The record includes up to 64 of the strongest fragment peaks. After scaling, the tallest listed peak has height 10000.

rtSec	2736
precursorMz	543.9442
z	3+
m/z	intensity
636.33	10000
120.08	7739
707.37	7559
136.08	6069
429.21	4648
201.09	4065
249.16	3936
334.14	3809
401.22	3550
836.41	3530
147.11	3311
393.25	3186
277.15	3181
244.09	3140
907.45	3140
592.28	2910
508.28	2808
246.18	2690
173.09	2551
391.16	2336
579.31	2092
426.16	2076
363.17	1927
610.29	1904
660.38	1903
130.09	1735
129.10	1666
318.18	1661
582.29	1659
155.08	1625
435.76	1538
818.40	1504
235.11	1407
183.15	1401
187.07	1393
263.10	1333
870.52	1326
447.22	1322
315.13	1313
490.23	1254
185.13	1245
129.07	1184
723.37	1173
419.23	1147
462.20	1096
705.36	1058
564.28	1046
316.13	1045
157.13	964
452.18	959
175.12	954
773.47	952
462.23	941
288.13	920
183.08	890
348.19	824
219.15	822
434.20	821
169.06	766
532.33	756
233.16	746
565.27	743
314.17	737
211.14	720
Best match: EGFLYLAEAGADFVK
Probability correct: 99%
Chemical formula: C77H112N16O23
Share of listed intensity explained: 80%
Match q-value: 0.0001
Protein match: IMP dehydrogenase (Cthe_0681, A3DD87)
Organism: Acetivibrio thermocellus
Peaks accounted for: 636.33 y6; 120.08 imm. F; 707.37 y7; 136.08 imm. Y; 429.21 b4-H2O; 201.09 internal AE; 249.16 internal LY-CO; 334.14 b3; 836.41 y8; 147.11 y1; 393.25 y3; 277.15 internal LY; 244.09 internal GAD; 907.45 y9; 592.28 b5-H2O; 508.28 y4; 246.18 y2; 173.09 internal AE-CO; 391.16 internal GADF; 579.31 y5; 610.29 b5; 130.09 y1-NH3; 129.10 y1-H2O; 318.18 internal GFL; 582.29 a5; 818.40 y8-H2O; 235.11 internal DF-CO; 187.07 b2; 263.10 internal DF; 447.22 b4; 315.13 internal AGAD; 185.13 internal LA; 129.07 internal AG; 723.37 b6; 419.23 a4; 705.36 b6-H2O; 316.13 b3-H2O; 157.13 internal LA-CO; 183.08 internal AE-H2O; 348.19 internal YLA; 169.06 b2-H2O; 314.17 internal LAE

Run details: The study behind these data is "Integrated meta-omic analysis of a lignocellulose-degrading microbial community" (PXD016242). The sample: organism: SEM1b microbial consortium (Ruminiclostridium thermocellum, Coprothermobacter proteolyticus, Methanothermobacter thermautotrophicus and others); material: cells from culture; medium: spruce cellulose medium; time: 18 h. Cleaved with trypsin. Measured on Q Exactive (HCD).